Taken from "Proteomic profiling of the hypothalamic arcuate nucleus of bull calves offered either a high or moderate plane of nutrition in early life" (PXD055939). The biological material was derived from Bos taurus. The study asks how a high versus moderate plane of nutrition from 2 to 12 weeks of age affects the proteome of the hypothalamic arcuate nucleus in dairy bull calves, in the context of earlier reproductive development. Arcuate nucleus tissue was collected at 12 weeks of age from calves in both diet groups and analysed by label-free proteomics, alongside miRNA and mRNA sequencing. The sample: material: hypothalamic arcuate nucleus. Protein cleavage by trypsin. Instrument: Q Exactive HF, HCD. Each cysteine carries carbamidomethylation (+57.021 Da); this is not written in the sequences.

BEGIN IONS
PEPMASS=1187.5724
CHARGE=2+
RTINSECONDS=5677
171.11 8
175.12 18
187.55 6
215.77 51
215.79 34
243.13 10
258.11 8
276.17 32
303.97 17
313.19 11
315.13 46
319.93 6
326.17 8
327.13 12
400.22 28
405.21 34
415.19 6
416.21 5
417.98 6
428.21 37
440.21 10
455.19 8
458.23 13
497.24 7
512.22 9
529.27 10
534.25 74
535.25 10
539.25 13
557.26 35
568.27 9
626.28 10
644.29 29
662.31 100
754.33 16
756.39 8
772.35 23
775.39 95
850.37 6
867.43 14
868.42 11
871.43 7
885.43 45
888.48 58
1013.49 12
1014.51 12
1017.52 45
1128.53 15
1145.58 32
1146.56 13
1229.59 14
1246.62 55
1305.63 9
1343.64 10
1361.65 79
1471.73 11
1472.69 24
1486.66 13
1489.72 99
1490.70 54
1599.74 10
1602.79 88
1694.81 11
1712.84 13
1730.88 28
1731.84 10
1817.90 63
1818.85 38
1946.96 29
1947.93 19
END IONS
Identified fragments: [(171.11, "GL internal"), (175.12, "y1"), (243.13, "LE internal"), (258.11, "b3"), (276.17, "y2"), (313.19, "AAGL internal"), (315.13, "b4"), (400.22, "a5"), (405.21, "y3"), (428.21, "b5"), (458.23, "LESQ internal"), (534.25, "y4"), (539.25, "b6-H2O"), (557.26, "b6"), (626.28, "b7-H2O"), (644.29, "b7"), (662.31, "y5"), (754.33, "b8-H2O"), (772.35, "b8"), (775.39, "y6"), (867.43, "b9-H2O"), (868.42, "b9-NH3"), (885.43, "b9"), (888.48, "y7"), (1013.49, "b10"), (1017.52, "y8"), (1128.53, "b11"), (1145.58, "y9"), (1246.62, "y10"), (1343.64, "y11-H2O"), (1361.65, "y11"), (1472.69, "y12-NH3"), (1486.66, "b14"), (1489.72, "y12"), (1599.74, "b15"), (1602.79, "y13"), (1694.81, "b16-H2O"), (1712.84, "b16"), (1730.88, "y14"), (1817.90, "y15"), (1946.96, "y16")]
Best match: DAAGLESQLQDTQELLQEETR
Confidence in the match: very high
Mods: none
Chemical formula: C97H160N28O41
Theoretical neutral mass: 2373.1296 Da
Explained intensity: 77%
Bond coverage: 18 of 20
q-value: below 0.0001
Species: Bos taurus
Precursor neutral mass: 2373.130 Da